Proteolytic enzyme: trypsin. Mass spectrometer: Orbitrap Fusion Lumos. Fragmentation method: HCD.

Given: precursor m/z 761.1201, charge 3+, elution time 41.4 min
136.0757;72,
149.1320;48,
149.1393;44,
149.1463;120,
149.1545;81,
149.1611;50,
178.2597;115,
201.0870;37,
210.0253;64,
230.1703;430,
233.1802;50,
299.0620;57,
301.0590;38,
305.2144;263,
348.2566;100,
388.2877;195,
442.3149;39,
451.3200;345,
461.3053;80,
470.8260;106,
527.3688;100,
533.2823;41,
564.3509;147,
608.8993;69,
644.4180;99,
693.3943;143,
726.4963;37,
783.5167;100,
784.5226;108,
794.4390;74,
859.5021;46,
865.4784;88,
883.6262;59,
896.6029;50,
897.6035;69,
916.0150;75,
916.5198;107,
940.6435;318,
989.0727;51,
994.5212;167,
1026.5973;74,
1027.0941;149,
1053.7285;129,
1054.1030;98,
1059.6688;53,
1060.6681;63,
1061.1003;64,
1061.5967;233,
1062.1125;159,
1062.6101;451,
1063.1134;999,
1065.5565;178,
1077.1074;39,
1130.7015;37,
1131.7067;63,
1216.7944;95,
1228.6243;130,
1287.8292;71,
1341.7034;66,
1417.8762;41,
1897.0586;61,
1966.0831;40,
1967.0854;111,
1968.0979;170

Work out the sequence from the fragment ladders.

Precursor: m/z 761.1201; charge: 3+; neutral mass: 2280.338 Da.

Series: y; read from: C-terminus; start: water plus a proton (19.018):
y1 451.3200: +432.3022 = K(+304.21)
y2 883.6262: +432.3062 = K(+304.21)
y3 940.6435: +57.0173 = G
y4 1053.7285: +113.0850 = L/I
y5 1216.7944: +163.0659 = Y
y6 1287.8292: +71.0348 = A
Interval from the last y ion to the full peptide (MH+): 993.52 = an open gap

b series, N-terminal residue first, counted from a proton (1.007):
b2 564.3509: +563.3436 = possibly K(+304.21) + M
b3 693.3943: +129.0434 = E
b4 794.4390: +101.0447 = T
b5 865.4784: +71.0394 = A
b6 994.5212: +129.0428 = E
b7 1065.5565: +71.0353 = A
b8 1228.6243: +163.0678 = Y
b9 1341.7034: +113.0791 = L/I
Taking water and the last b ion from MH+ leaves 921.63 = an open gap

Together the steps give [563.3436 Da]ETAEAYLGK[+304.2071]K[+304.2071], with each open stretch written as its mass. L = Leu or Ile.

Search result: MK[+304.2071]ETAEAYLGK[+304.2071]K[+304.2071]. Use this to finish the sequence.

- MK[+304.2071]: calculated 563.343, observed 563.3436
Total: 2280.333 Da calculated, 2280.338 Da from the precursor.

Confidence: 99%
Explained peaks:
- 136.0757: imm. Y
- 305.2144: intact tag
- 442.3149: y2++
- 451.3200: y1
- 470.8260: y3++
- 527.3688: y4++
- 533.2823: b7++
- 564.3509: b2
- 608.8993: y5++
- 644.4180: y6++
- 693.3943: b3
- 794.4390: b4
- 859.5021: y10++
- 865.4784: b5
- 883.6262: y2
- 916.0150: b11++
- 916.5198: b11++ M+1
- 940.6435: y3
- 994.5212: b6
- 1053.7285: y4
- 1065.5565: b7
- 1216.7944: y5
- 1228.6243: b8
- 1287.8292: y6
- 1341.7034: b9